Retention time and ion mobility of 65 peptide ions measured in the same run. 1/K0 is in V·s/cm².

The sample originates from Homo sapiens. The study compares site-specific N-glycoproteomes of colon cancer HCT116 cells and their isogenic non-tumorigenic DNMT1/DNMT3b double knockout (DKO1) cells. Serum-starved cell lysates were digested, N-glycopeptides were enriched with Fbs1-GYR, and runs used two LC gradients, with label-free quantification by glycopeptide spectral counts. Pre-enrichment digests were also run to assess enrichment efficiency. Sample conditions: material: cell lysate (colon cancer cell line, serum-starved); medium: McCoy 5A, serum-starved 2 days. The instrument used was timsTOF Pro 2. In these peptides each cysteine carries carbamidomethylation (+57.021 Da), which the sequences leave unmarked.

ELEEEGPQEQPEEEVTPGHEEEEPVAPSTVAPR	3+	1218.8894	27.9	1.114
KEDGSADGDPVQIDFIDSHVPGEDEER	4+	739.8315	34.2	0.802
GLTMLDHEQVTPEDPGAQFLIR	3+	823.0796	40.4	0.954
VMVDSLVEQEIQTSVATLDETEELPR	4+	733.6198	51.3	0.968
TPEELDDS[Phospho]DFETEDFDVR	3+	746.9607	40.1	0.944
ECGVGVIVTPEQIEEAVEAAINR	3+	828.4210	51.9	1.060
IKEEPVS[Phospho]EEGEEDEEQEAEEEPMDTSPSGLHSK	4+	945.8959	24.9	1.026
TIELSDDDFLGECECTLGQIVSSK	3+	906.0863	48.2	1.006
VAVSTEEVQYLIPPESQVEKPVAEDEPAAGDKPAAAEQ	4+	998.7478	37.9	1.143
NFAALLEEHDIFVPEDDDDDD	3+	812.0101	49.3	0.918
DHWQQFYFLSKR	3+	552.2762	30.5	0.802
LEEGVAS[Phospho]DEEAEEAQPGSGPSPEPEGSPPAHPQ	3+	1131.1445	26.7	1.041
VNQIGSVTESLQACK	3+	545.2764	25.4	0.801
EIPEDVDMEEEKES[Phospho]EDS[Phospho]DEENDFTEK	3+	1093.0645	33.0	1.017
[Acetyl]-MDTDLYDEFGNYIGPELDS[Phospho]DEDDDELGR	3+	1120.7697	53.0	1.059
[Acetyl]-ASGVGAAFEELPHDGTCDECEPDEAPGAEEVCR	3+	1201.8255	38.7	1.165
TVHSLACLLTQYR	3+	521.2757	32.7	0.796
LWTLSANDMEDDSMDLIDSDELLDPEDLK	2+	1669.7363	51.2	1.493
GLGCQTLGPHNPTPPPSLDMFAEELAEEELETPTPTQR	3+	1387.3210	49.2	1.275
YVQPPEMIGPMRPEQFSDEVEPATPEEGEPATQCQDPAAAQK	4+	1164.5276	38.1	1.191
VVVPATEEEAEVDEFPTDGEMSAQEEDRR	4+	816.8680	33.4	1.028
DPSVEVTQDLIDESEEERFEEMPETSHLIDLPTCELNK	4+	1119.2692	48.5	1.139
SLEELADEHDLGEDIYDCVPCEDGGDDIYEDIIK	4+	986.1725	48.1	0.977
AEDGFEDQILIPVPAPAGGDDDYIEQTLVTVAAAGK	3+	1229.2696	51.8	1.240
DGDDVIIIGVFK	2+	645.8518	45.2	0.975
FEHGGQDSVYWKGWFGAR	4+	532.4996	32.1	0.825
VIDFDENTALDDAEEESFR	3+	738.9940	39.7	0.935
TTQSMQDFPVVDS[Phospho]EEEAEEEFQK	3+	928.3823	39.1	0.964
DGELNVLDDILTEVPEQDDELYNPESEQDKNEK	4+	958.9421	50.0	1.048
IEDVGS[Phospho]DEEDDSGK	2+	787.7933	14.8	0.997
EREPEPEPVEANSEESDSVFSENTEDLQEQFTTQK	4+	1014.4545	36.3	1.053
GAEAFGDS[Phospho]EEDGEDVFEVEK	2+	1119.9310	37.7	1.179
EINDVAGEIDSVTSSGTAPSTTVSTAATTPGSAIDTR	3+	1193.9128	39.1	1.223
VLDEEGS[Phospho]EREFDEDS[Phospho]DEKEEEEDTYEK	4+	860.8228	25.3	0.987
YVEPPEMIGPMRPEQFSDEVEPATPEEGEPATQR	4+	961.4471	38.6	1.077
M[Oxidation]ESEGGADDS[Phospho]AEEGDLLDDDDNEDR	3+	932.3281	28.4	0.924
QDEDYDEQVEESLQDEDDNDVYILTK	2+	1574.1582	42.3	1.380
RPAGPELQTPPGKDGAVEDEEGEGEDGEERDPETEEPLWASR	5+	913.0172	27.7	1.046
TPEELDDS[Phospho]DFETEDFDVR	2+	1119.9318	40.1	1.190
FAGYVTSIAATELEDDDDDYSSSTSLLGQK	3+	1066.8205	45.4	1.196
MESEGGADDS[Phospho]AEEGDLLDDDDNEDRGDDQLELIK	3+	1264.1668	39.6	1.094
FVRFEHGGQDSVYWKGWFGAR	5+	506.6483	34.2	0.841
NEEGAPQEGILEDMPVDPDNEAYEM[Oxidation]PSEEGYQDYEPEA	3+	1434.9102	46.7	1.183
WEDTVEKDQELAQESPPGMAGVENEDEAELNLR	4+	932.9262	37.6	1.042
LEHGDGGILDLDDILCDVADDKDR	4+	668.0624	47.1	0.860
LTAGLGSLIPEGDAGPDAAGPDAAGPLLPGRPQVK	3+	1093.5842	42.9	1.108
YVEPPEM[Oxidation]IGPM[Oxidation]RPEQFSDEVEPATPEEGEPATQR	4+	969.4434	31.6	1.061
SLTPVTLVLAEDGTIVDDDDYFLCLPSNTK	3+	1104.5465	51.8	1.094
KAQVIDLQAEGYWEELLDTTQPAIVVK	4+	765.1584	49.6	0.984
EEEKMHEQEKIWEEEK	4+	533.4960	15.3	0.826
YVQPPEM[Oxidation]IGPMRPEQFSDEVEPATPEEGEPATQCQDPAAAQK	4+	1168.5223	35.4	1.192
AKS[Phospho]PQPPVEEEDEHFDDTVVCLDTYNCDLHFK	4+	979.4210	38.8	1.056
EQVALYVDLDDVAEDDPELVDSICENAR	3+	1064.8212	49.5	1.187
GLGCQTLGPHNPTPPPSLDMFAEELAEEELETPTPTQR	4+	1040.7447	49.2	1.049
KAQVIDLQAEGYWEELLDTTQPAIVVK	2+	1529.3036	49.6	1.460
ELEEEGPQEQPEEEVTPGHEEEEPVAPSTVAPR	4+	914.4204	28.0	1.053
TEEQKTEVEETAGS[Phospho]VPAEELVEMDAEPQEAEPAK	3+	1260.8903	37.4	1.141
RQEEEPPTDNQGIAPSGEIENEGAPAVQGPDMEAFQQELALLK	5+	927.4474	48.6	1.064
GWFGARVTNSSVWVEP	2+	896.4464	41.4	1.078
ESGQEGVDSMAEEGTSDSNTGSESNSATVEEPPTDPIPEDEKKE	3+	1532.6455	28.1	1.214
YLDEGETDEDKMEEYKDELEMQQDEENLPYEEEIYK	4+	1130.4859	39.7	0.965
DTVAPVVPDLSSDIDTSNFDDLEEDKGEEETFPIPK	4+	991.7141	48.7	1.122
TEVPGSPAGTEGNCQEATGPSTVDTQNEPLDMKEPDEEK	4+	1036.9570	27.7	1.112
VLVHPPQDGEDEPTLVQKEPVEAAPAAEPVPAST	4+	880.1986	33.2	0.968
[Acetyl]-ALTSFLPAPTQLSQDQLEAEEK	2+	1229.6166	50.5	1.294